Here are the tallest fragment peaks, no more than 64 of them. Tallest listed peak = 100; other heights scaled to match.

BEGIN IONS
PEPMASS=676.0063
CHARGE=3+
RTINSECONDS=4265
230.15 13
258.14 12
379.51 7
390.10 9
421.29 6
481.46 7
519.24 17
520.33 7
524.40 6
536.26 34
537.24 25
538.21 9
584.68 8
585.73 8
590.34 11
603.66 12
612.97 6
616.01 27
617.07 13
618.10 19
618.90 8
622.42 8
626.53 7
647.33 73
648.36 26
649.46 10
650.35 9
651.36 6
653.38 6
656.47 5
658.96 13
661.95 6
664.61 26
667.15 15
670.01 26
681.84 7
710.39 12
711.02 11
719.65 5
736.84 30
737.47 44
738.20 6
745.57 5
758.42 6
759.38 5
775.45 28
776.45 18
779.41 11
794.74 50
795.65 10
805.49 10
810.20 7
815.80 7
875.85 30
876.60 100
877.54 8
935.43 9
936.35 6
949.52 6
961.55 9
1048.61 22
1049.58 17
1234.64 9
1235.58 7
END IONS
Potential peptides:
  QFYDLERLWQGAEQSR, probability 99%
Modified residues: none; Chemical formula: C90H132N26O28; Error: +13.1 ppm; Matched intensity: 49%; Bond coverage: 12 of 15; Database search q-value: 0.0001; Residues whose order the peaks leave open: R7-L8, Q14-R16
Marked peaks: 258.14 b2-H2O; 390.10 y3; 421.29 b3-H2O; 481.46 y8++; 519.24 y4; 520.33 y4 isotope; 536.26 b4-H2O; 584.68 y14+++; 590.34 y5; 616.01 y10++; 626.53 b9++; 647.33 y6; 648.36 y6 isotope; 667.15 b5; 670.01 precursor-H2O+++; 736.84 y12++; 745.57 b12-H2O++; 758.42 y7-NH3; 775.45 y7; 776.45 y7 isotope; 779.41 b6-NH3; 794.74 y13++; 875.85 y14++; 935.43 b7-NH3; 936.35 b7-NH3 isotope; 949.52 y15++; 961.55 y8

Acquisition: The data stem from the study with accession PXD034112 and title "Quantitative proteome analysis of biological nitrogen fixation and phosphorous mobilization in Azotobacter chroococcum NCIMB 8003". The sample: organism: Azotobacter chroococcum; strain: NCIMB 8003; material: cells. Peptides were produced with trypsin as the protease. Measured on Orbitrap Fusion (CID). The fragment scans are low resolution (about ±0.5 m/z).